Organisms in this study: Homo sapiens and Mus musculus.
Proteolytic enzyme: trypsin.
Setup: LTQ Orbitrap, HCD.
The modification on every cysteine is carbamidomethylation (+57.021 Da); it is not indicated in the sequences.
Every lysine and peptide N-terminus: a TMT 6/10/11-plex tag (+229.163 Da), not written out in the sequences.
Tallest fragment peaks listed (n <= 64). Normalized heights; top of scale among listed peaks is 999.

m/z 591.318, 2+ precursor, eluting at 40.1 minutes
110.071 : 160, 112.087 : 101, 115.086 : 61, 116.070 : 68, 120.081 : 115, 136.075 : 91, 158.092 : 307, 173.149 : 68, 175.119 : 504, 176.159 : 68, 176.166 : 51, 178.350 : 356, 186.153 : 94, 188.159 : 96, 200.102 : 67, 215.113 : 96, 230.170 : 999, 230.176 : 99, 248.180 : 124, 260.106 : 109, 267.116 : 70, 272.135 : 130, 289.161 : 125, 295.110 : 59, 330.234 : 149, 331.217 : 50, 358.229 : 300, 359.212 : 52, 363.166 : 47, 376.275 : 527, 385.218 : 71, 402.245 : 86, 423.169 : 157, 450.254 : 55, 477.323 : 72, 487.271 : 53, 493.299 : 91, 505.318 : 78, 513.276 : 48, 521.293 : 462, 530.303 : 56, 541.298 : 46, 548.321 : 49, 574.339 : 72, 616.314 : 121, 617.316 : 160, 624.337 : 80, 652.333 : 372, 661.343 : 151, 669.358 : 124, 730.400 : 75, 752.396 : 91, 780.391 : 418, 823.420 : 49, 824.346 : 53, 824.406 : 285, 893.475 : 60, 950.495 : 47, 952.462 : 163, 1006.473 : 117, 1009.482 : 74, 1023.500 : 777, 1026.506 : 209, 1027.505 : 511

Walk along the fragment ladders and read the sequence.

The neutral mass of the precursor (m/z 591.318, 2+) is 1180.621 Da.

Series: y; read from: C-terminus; start: water plus a proton (19.018):
y1 175.119: +156.101 = R
y? 289.161: +114.042 = maybe N, or G + G
y? 402.245: +113.084 = L/I
y? 530.303: +128.058 = Q
y? 661.343: +131.040 = M
y? 824.406: +163.063 = Y
The last y ion falls 357.22 short of MH+, which corresponds to Q with the terminal +229.16

b series (read from the N-terminus; start 1.007, a proton):
b1 358.229: +357.222 = Q with the terminal +229.16
b2 521.293: +163.064 = Y
b3 652.333: +131.040 = M
b4 780.391: +128.058 = Q
b5 893.475: +113.084 = L/I
b6 950.495: +57.020 = G
Final b -> MH+ less water: 213.12 = a gap (could be G + R, or N + V, in either order)

Across the two ladders, b 950.495 to the complement of y 175.119: 57.02 = G

matched_peptide = QYMQLGGR; calculated_mass = 1180.623 Da. The mass differences alone cannot distinguish L from I.

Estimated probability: 0.99
Identified fragments:
intact tag: 230.170
y1: 175.119
b2: 521.293
b4: 780.391
b3: 652.333
y1-NH3: 158.092
b1: 358.229
y7: 824.406
internal-YMQ: 423.169
y6: 661.343
a1: 330.234
y3-NH3: 272.135
y3: 289.161
imm. R-NH3: 112.087
y2-NH3: 215.113
imm. Y: 136.075
a2: 493.299
a4: 752.396
y4: 402.245
a3: 624.337
y4-NH3: 385.218
b5: 893.475
y5: 530.303
y5-NH3: 513.276
b6: 950.495